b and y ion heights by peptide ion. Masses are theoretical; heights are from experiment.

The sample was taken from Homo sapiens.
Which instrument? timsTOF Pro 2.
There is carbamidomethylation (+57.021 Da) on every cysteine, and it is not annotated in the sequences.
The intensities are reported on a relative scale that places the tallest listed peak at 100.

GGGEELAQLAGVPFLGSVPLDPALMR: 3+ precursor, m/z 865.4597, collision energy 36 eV
430.157/37.2 (b5)
456.752/71.7 (y8++)
506.286/32.0 (y9++)
543.241/15.2 (b6)
587.333/50.2 (y5)
614.278/36.4 (b7)
702.360/55.0 (y6)
742.337/4.1 (b8)
756.916/37.5 (y14++)
815.444/58.0 (y7)
834.961/36.4 (y16++)
855.421/40.5 (b9)
870.479/27.5 (y17++)
912.497/100.0 (y8)
926.458/19.7 (b10)
983.479/43.5 (b11)
1011.566/26.4 (y9)
1082.548/52.1 (b12)
1098.598/34.6 (y10)
1155.619/7.8 (y11)
1326.669/20.8 (b14)
1682.875/18.6 (b18)

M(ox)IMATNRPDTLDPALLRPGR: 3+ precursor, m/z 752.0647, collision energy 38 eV
440.280/100.0 (y8++)
574.265/91.8 (b10++)
598.378/38.8 (y5)
711.462/57.5 (y6)
879.552/73.9 (y8)
885.450/82.8 (b16++)
997.534/78.4 (y18++)
1046.476/56.7 (b9)
1375.634/58.9 (b12)

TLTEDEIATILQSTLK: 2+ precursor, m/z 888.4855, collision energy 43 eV
215.139/56.6 (b2)
316.187/67.1 (b3)
361.245/59.2 (y3)
445.229/68.4 (b4)
448.277/59.9 (y4)
560.256/41.5 (b5)
576.335/29.6 (y5)
689.299/86.2 (b6)
689.419/100.0 (y6)
802.383/21.1 (b7)
802.503/31.6 (y7)
873.420/17.1 (b8)
903.551/75.6 (y8)
974.468/41.5 (b9)
974.588/53.3 (y9)
1087.552/46.0 (b10)
1087.672/48.0 (y10)
1216.715/25.0 (y11)
1331.742/61.9 (y12)
1460.784/30.3 (y13)